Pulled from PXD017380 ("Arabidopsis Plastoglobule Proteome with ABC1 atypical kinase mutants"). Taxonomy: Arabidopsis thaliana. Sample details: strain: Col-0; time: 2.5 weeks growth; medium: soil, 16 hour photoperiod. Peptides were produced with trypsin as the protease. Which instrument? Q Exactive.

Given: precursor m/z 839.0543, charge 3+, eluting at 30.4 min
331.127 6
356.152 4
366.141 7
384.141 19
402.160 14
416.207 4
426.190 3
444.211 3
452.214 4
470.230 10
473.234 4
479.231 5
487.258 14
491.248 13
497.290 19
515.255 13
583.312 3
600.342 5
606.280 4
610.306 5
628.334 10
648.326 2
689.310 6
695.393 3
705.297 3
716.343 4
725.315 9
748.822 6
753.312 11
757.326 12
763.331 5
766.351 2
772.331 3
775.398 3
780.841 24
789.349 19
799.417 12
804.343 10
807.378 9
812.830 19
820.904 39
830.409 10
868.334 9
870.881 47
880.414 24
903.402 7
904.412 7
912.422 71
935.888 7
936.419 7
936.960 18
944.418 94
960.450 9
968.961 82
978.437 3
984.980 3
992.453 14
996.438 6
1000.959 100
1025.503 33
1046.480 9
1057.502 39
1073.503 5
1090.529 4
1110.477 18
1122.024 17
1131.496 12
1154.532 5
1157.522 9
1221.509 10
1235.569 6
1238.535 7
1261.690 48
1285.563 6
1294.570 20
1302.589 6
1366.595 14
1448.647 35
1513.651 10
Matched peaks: 491.248 (y4) | 606.280 (y5) | 753.312 (y6) | 868.334 (y7) | 996.438 (y8) | 1110.477 (y9) | 1238.535 (y10) | 1366.595 (y11) | 757.326 (y12++) | 870.881 (y14++) | 944.418 (y15++) | 1000.959 (y16++) | 1057.502 (y17++) | 1122.024 (y18++) | 402.160 (b5) | 515.255 (b6) | 628.334 (b7) | 775.398 (b8) | 473.234 (y4-H2O) | 689.310 (y6-CH4SO) | 804.343 (y7-CH4SO) | 1046.480 (y9-CH4SO) | 1221.509 (y10-NH3) | 1302.589 (y11-CH4SO) | 725.315 (y12-CH4SO++) | 812.830 (y13-NH3++) | 912.422 (y15-CH4SO++) | 968.961 (y16-CH4SO++) | 992.453 (y16-NH3++) | 1025.503 (y17-CH4SO++) | 600.342 (a7) | 331.127 (int GGSE)
Peptide: AGGSEILFVQM(ox)QQNKDM(ox)DEQSK
Confidence: very high
Modifications: oxidation on M11 and oxidation on M17
Formula: C103H167N29O40S2
Precursor error: +1.8 ppm
Cleavages seen: 14 of 21
Residues whose order the peaks leave open: A1-S4, V9-Q10, E19-K22